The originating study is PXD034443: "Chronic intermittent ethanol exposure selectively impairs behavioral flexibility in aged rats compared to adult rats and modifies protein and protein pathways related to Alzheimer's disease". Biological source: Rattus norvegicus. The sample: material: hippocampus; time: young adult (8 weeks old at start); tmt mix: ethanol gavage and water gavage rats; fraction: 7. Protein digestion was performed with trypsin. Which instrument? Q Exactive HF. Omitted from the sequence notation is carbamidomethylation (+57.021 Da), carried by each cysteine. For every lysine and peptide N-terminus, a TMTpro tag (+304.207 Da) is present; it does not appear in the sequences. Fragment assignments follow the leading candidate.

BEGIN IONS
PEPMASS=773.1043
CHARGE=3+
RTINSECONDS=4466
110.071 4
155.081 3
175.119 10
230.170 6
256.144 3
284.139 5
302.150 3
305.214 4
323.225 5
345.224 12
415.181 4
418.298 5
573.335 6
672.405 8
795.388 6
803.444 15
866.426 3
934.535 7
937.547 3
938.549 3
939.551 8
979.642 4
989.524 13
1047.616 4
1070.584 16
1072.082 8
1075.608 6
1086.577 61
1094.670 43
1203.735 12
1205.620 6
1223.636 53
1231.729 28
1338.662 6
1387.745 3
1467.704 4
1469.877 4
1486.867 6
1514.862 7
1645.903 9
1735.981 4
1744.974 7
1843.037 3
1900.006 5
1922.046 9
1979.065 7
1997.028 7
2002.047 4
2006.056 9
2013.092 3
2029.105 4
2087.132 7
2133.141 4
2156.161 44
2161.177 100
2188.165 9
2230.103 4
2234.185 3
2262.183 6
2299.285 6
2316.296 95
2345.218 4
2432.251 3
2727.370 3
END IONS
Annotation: 175.119 [y1] | 345.224 [y3] | 573.335 [y5] | 672.405 [y6] | 803.444 [y7] | 989.524 [y8] | 1086.577 [y9] | 1223.636 [y10] | 1338.662 [y11] | 1467.704 [y12] | 1900.006 [y13] | 418.298 [b1] | 979.642 [b3] | 1094.670 [b4] | 1231.729 [b5] | 1514.862 [b7] | 1645.903 [b8] | 1744.974 [b9] | 1205.620 [y10-H2O] | 2013.092 [b12-NH3] | 1203.735 [a5] | 1486.867 [a7] | 256.144 [internal PW-CO] | 284.139 [internal PW] | 415.181 [internal PWM] | 110.071 [immonium H] | 305.214 [intact tag]
Assignment: LKEDHPWMVVEGIR
Certainty: 99%
Mods: only the fixed ones
Molecular formula: C93[13C]14H171N23[15N]4O27S
Monoisotopic mass: 2316.2910 Da
Precursor error: +0.1 ppm
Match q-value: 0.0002
Protein match: Fibronectin type III and SPRY domain-containing protein 1 (Fsd1, A0A9K3Y875)
Location: 213-226